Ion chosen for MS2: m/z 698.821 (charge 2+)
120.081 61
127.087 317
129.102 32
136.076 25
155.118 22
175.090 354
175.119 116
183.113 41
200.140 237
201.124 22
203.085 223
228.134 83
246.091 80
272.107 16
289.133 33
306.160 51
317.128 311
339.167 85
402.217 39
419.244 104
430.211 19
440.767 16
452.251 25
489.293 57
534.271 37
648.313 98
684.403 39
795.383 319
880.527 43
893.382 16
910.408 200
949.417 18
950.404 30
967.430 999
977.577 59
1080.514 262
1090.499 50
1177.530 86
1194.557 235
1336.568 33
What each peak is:
175.12 y1 +R
306.16 y2 +M
419.24 y3 +I
534.27 y4 +D
648.31 y5 +N
795.38 y6 +F
910.41 y7 +D
967.43 y8 +G
1080.51 y9 +L
1194.56 y10 +N
203.09 b2 +AM
317.13 b3 +N
430.21 b4 +L
402.22 y3-NH3
893.38 y7-NH3
949.42 y8-H2O
950.40 y8-NH3
1177.53 y10-NH3
175.09 a2
289.13 a3
200.14 NL-CO internal
228.13 NL internal
246.09 MN internal
120.08 Imm-F
Best candidate: AMNLGDFNDIMR
Probability: 0.99
Mods: none
Monoisotopic mass: 1395.6275 Da
Explained intensity: 82%
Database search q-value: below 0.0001
Protein: Trinucleotide repeat-containing gene 6B protein (TNRC6B, Q9UPQ9)
Protein positions: 1101-1112
Protein's organism: Homo sapiens
Observed mass: 1395.627 Da

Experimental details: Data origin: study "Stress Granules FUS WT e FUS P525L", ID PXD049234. Origin (species): Homo sapiens. The study characterises the protein content of stress granules in a neural human cell model carrying wild-type FUS or the ALS-linked FUS P525L mutant. Stress granules induced by arsenite were immunoprecipitated through GFP-tagged G3BP1, with beads-only controls, in triplicate. Sample details: material: stress granule immunoprecipitate; genotype: FUS P525L; treatment: anti-GFP pull-down (GFP-G3BP1); stress: sodium arsenite 0.5 mM. Digestion of the proteins employed trypsin. For these measurements the instrument was Orbitrap Exploris 480 and fragmentation was done by HCD.